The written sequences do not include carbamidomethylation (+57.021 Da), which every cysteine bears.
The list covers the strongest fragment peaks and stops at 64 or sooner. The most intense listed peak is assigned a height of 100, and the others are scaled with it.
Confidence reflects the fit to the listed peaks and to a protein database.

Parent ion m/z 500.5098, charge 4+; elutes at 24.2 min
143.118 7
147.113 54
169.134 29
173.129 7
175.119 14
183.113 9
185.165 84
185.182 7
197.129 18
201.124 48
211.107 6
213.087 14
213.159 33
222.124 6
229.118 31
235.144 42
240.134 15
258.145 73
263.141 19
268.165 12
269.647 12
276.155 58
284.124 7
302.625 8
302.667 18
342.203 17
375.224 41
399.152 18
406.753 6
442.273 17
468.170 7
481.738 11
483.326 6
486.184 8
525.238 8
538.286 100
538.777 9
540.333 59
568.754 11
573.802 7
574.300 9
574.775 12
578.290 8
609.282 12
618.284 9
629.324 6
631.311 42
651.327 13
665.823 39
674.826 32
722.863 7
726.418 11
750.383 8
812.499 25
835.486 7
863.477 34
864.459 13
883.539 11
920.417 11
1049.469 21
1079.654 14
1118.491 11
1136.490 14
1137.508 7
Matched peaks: 538.29: y4, 185.17: a2, 258.15: y2-H2O, 276.16: y2, 147.11: y1, 201.12: internal SL, 235.14: internal YV-CO, 631.31: b11++, 375.22: y3, 665.82: b12-H2O++, 863.48: b7, 213.16: b2, 674.83: b12++, 229.12: internal VE, 263.14: internal YV, 399.15: internal PDAD, 342.20: b3, 213.09: internal PD, 269.65: y4++, 726.42: b6, 183.11: internal SL-H2O, 574.30: b10++ isotope, 486.18: internal PDADS, 284.12: internal PDA, 573.80: b10++, 722.86: b13-NH3++, 173.13: internal SL-CO, 211.11: internal VE-H2O
Top candidate: IVEVERHPDADSLYVEK (very high)
Calculated monoisotopic mass: 1998.0058 Da
Error: +2.1 ppm
Share of listed intensity explained: 65%
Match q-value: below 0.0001
From protein: Aminoacyl tRNA synthase complex interacting (EmuJ_001100200, A0A068YIZ3)
Location: 144-160
Residues the ladder does not order: I1-V2, V4-R6, P8-A10

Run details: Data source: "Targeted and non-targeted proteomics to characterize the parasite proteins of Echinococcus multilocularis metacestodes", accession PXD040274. The sample was sourced from Echinococcus multilocularis. Conditions of this sample: material: metacestode vesicle tissue; method: nanoLC C18, Q Exactive, data-dependent label-free. The proteins were cleaved with trypsin. Note that fragmentation was by HCD.